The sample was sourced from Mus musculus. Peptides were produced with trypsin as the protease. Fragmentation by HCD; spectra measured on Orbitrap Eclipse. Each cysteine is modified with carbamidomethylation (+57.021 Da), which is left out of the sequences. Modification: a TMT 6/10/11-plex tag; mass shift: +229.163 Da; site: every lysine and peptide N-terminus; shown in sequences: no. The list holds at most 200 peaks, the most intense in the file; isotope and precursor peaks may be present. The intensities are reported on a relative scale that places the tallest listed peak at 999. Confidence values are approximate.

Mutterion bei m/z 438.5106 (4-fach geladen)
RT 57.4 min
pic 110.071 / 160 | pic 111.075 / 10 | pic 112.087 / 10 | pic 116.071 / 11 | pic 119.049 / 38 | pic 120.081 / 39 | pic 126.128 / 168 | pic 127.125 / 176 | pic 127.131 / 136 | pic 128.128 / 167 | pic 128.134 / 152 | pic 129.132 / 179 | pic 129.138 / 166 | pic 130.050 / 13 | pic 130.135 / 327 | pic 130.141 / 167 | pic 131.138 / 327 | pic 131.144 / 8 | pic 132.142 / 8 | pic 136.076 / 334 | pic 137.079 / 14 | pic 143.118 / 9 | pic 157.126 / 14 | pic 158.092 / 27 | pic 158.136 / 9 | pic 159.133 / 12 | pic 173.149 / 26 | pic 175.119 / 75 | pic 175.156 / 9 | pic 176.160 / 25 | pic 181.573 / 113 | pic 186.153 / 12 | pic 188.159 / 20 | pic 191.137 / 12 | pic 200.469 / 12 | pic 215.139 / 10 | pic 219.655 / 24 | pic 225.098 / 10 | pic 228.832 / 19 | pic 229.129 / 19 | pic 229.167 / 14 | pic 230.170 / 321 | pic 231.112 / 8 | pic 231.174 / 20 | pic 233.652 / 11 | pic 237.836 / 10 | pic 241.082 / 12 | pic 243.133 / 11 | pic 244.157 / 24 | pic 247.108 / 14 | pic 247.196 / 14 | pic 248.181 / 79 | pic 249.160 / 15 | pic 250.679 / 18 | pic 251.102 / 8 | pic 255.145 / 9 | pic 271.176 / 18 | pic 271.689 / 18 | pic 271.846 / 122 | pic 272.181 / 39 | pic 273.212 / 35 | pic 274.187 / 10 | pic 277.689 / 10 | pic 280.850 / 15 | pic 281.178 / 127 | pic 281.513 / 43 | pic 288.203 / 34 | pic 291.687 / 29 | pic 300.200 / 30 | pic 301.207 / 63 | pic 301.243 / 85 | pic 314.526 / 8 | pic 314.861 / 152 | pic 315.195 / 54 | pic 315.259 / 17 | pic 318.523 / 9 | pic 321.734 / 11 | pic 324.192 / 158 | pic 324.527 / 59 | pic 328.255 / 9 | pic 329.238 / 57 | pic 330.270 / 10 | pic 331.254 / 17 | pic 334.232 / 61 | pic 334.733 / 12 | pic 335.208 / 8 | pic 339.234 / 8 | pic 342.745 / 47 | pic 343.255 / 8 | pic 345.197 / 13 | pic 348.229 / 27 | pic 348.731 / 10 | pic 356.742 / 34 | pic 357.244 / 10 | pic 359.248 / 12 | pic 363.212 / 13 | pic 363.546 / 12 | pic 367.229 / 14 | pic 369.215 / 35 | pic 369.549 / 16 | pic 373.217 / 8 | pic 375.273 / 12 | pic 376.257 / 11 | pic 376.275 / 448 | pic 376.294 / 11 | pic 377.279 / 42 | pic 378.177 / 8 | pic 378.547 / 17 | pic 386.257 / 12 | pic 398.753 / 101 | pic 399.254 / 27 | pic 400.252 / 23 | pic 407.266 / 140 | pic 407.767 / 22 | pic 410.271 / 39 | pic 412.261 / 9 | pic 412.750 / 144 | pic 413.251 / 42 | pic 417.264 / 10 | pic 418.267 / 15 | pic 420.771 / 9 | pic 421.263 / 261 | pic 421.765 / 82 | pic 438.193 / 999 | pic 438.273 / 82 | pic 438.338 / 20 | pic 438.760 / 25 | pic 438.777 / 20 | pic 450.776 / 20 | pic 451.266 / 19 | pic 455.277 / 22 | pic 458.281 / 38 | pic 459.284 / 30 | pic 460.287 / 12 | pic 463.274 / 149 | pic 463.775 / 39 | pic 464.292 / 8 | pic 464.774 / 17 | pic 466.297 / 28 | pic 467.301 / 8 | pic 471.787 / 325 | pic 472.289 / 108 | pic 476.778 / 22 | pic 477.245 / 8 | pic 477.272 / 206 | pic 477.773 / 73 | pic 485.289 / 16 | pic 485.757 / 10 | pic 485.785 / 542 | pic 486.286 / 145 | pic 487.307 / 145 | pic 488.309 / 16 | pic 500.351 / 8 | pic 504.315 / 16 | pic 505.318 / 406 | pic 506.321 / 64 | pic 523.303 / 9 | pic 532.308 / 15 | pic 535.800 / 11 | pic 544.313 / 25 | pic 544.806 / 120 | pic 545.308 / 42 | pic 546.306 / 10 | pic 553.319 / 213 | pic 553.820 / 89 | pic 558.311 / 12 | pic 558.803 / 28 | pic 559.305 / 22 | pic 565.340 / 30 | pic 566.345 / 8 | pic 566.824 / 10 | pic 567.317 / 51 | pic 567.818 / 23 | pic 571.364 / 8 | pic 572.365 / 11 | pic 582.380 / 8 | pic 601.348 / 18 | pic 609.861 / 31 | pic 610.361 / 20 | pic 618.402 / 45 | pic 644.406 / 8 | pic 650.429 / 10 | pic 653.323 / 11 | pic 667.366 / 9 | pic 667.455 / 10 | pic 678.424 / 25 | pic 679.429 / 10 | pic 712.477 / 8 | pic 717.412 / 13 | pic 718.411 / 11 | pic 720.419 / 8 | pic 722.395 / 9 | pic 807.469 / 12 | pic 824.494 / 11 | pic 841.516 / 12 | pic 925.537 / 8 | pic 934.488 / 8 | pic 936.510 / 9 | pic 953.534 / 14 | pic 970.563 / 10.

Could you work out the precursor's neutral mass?
Multiplying (m/z − 1.00728) by 4 gives a neutral mass of 1750.013 Da.

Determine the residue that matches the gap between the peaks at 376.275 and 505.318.
Observed 129.043, residue mass 129.043, matched to glutamate (E).

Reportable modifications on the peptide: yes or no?
No modifications to list.

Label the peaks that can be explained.
376.28: y1, 505.32: y2, 618.40: y3, 271.69: b2++, 300.20: b3++, 200.47: b3+++, 712.48: b4, 356.74: b4++, 841.52: b5, 421.26: b5++, 281.18: b5+++, 970.56: b6, 485.79: b6++, 324.19: b6+++, 567.32: b7++, 378.55: b7+++, 359.25: y1-NH3, 487.31: y2-H2O, 244.16: y2-H2O++, 291.69: b3-NH3++, 348.23: b4-NH3++, 824.49: b5-NH3, 412.26: b5-H2O++, 412.75: b5-NH3++, 953.53: b6-NH3, 476.78: b6-H2O++, 477.27: b6-NH3++, 558.31: b7-H2O++, 558.80: b7-NH3++, 215.14: LE-CO internal, 243.13: LE internal, 112.09: imm R-NH3, 136.08: imm Y, 230.17: tag ion, 126.13: tag reporter, 127.13: tag reporter, 127.13: tag reporter, 128.13: tag reporter, 128.13: tag reporter, 129.13: tag reporter, 129.14: tag reporter, 130.14: tag reporter, 130.14: tag reporter, 131.14: tag reporter, 131.14: tag reporter, 132.14: tag reporter iso1, 137.08: imm Y iso1, 231.17: tag ion iso1, 281.51: b5+++ iso1, 324.53: b6+++ iso1, 348.73: b4-NH3++ iso1, 357.24: b4++ iso1, 377.28: y1 iso1, 413.25: b5-NH3++ iso1, 421.77: b5++ iso1, 477.77: b6-NH3++ iso1, 486.29: b6++ iso1, 488.31: y2-H2O iso1, 506.32: y2 iso1, 559.31: b7-NH3++ iso1, 567.82: b7++ iso1

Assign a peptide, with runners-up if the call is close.
RRGLEEYLEK
Assignment confidence: confident
Alternatives: none

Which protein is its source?
Sorting nexin-27 (Snx27, Q3UHD6), residues 234 to 243.

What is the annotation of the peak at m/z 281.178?
Peak at m/z 281.178, assigned b5+++: the first 5 residues (RRGLE), charge 3+.

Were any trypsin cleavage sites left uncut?
Uncut after R1 and R2; total 2.